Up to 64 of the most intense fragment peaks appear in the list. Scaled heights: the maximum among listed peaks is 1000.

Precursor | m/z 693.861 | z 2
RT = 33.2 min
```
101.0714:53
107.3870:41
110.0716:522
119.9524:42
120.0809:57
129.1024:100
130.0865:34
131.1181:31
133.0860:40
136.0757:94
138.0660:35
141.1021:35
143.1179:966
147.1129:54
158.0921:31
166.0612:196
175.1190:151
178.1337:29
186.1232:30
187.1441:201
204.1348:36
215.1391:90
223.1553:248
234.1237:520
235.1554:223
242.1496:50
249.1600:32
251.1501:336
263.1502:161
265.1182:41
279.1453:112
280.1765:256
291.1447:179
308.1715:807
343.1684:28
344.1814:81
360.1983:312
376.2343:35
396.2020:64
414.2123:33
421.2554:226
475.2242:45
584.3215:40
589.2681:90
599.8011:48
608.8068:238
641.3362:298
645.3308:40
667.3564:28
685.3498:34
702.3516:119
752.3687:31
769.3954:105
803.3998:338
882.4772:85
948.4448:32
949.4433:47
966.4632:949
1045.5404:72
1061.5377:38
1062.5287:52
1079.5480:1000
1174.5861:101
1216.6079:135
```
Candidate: [+57.0215]-IHLYTLNDNAR
Confidence: 80%
Labelled peaks: y9 = 1079.5480; a1 = 143.1179; y8 = 966.4632; b2 = 308.1715; immonium H = 110.0716; y7 = 803.3998; internal-HL = 251.1501; y3 = 360.1983; a2 = 280.1765; internal-HL-CO = 223.1553; y10^2 = 608.8068; b3 = 421.2554; internal-TL-CO = 187.1441; y1 = 175.1190; y10 = 1216.6079; y6 = 702.3516; immonium Y = 136.0757; internal-TL = 215.1391; y5 = 589.2681; y9-NH3 = 1062.5287; y10-H2O^2 = 599.8011; y8-NH3 = 949.4433; y4 = 475.2242; internal-YT = 265.1182; b4 = 584.3215; y9-H2O = 1061.5377; precursor-NH3^2 = 685.3498; internal-HLY = 414.2123; y8-H2O = 948.4448; y1-NH3 = 158.0921; y3-NH3 = 343.1684; b5-H2O = 667.3564

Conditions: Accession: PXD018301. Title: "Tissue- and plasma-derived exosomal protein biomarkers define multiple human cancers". The study covers Homo sapiens and Mus musculus. Exosomes from conditioned media were isolated by sequential centrifugation and 100,000 xg ultracentrifugation; proteins were reduced, alkylated, and digested with LysC/trypsin, desalted on C18, and analysed by nano-LC-MS/MS on Q Exactive instruments. The digest was prepared with trypsin. The fragmentation method was HCD.